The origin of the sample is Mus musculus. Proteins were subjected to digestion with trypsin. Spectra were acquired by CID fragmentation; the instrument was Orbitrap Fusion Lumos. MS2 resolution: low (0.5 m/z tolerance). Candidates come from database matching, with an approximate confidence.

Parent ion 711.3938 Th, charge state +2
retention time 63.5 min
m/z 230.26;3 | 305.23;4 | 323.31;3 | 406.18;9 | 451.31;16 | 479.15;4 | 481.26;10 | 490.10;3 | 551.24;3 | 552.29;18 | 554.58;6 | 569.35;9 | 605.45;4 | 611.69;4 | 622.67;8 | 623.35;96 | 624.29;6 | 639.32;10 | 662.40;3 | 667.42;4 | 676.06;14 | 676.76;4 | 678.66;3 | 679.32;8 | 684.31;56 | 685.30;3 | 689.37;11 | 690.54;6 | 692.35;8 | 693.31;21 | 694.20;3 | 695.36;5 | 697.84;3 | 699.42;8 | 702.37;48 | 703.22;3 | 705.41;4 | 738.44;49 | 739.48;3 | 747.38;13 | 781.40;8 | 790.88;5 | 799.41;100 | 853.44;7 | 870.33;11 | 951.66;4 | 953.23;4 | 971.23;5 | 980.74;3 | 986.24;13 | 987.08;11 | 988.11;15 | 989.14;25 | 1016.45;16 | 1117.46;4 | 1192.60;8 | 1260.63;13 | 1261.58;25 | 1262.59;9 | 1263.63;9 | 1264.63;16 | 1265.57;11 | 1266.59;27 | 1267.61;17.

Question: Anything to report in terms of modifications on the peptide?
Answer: Yes, specifically a TMTpro tag on the N-terminus and a TMTpro tag on K7.

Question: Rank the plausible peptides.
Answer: [+304.2071]-TYDDATK[+304.2071] (prob. 99%)

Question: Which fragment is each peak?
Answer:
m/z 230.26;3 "?" | 305.23;4 "?" | 323.31;3 "?" | 406.18;9 "b1" | 451.31;16 "y1" | 479.15;4 "?" | 481.26;10 "?" | 490.10;3 "?" | 551.24;3 "b2-H2O" | 552.29;18 "y2" | 554.58;6 "?" | 569.35;9 "b2" | 605.45;4 "y3-H2O" | 611.69;4 "?" | 622.67;8 "?" | 623.35;96 "y3" | 624.29;6 "y3 isotope" | 639.32;10 "?" | 662.40;3 "?" | 667.42;4 "?" | 676.06;14 "?" | 676.76;4 "?" | 678.66;3 "?" | 679.32;8 "?" | 684.31;56 "b3" | 685.30;3 "b3 isotope" | 689.37;11 "?" | 690.54;6 "?" | 692.35;8 "?" | 693.31;21 "?" | 694.20;3 "?" | 695.36;5 "?" | 697.84;3 "?" | 699.42;8 "?" | 702.37;48 "precursor-H2O^2+" | 703.22;3 "?" | 705.41;4 "?" | 738.44;49 "y4" | 739.48;3 "y4 isotope" | 747.38;13 "?" | 781.40;8 "b4-H2O" | 790.88;5 "?" | 799.41;100 "b4" | 853.44;7 "y5" | 870.33;11 "b5" | 951.66;4 "?" | 953.23;4 "?" | 971.23;5 "?" | 980.74;3 "?" | 986.24;13 "?" | 987.08;11 "?" | 988.11;15 "?" | 989.14;25 "?" | 1016.45;16 "y6" | 1117.46;4 "?" | 1192.60;8 "?" | 1260.63;13 "?" | 1261.58;25 "?" | 1262.59;9 "?" | 1263.63;9 "?" | 1264.63;16 "?" | 1265.57;11 "?" | 1266.59;27 "?" | 1267.61;17 "?".

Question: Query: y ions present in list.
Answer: y1, y2, y3, y4, y5 and y6.

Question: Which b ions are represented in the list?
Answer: b1, b2, b3, b4 and b5.

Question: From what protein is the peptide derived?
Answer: Immunoglobulin G-binding protein G (spg, P06654, Streptococcus sp.), residues 270 to 276.